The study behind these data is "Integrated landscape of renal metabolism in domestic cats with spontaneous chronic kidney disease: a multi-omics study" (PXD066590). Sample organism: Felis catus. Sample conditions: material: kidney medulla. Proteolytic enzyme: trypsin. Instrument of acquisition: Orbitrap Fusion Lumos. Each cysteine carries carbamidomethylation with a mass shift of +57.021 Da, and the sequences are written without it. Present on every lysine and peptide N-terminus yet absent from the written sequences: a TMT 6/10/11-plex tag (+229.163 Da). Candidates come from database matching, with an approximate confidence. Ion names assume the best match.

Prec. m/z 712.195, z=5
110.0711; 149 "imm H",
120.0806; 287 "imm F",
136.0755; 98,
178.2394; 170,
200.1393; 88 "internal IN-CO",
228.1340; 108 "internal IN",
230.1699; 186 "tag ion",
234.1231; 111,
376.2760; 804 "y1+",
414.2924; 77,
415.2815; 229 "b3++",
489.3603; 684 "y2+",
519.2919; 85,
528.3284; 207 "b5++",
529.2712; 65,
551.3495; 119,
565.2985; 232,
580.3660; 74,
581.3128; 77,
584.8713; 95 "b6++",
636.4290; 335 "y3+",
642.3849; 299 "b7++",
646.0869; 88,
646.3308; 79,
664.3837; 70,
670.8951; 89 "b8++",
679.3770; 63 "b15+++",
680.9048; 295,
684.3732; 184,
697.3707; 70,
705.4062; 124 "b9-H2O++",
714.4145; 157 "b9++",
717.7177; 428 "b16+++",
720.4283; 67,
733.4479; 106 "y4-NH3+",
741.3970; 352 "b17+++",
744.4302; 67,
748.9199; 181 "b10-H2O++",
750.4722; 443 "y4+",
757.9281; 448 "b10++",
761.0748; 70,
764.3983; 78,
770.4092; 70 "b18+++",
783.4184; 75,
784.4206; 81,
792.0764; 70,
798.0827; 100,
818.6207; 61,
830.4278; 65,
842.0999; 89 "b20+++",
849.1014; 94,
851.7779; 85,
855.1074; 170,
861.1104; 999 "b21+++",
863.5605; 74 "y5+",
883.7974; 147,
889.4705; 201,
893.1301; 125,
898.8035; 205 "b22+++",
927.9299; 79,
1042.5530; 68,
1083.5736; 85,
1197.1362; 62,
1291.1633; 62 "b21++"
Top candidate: KIEPELDGSSPVTSHDASTNGLINFIK
Estimated confidence: very high, 99%
Modified residues: only the fixed ones
Chemical formula: C149[13C]12H261N36[15N]3O50
Monoisotopic mass: 3555.9393 Da
Share of listed intensity explained: 66%
Bonds covered: 18 of 26
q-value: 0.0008
Residues whose order the peaks leave open: K1-E3, P4-E5, P11-H15, T19-N20